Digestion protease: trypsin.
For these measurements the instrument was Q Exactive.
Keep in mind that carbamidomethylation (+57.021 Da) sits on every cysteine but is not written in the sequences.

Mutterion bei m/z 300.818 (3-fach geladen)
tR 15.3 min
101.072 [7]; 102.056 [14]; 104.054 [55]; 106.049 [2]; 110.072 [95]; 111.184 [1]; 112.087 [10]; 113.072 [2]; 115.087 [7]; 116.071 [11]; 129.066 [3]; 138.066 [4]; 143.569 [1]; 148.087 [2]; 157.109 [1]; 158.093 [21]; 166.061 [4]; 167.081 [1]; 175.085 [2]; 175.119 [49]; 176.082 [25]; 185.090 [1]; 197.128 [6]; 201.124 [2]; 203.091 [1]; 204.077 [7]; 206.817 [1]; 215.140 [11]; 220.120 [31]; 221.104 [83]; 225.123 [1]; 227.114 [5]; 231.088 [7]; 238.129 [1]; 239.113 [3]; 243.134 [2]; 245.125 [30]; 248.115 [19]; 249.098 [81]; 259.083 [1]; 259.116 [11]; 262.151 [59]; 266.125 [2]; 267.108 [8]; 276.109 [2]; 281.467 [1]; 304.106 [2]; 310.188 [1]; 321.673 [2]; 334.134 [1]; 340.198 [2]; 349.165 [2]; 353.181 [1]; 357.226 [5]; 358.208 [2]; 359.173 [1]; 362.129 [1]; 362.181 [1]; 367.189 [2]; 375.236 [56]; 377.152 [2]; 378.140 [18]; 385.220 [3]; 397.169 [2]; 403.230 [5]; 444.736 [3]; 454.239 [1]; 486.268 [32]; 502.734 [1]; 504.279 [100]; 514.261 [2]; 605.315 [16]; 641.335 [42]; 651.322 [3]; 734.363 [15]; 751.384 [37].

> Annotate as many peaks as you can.
175.12: y1 +R
262.15: y2 +S
375.24: y3 +L
504.28: y4 +E
641.34: y5 +H
397.17: b3 +MQH
157.11: y1-H2O
158.09: y1-NH3
245.13: y2-NH3
357.23: y3-H2O
358.21: y3-NH3
486.27: y4-H2O
751.38: y6-H2O
201.12: int. LS
215.14: int. EL-CO
225.12: int. EL-H2O
238.13: int. QH-CO
239.11: int. HE-CO
243.13: int. EL
249.10: int. HE-H2O
266.13: int. QH
267.11: int. HE
101.07: imm. Q
102.06: imm. E
104.05: imm. M
110.07: imm. H
112.09: imm. R-NH3

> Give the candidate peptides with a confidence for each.
MQHELSR (confidence 99%)

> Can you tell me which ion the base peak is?
That's y4 at m/z 504.279, in other words the last 4 residues (ELSR), charge 1+.

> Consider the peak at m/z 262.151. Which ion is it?
At m/z 262.151 the ion is y2, which denotes the last 2 residues (SR), charge 1+.

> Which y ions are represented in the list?
y1, y2, y3, y4 and y5.

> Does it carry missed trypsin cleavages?
None.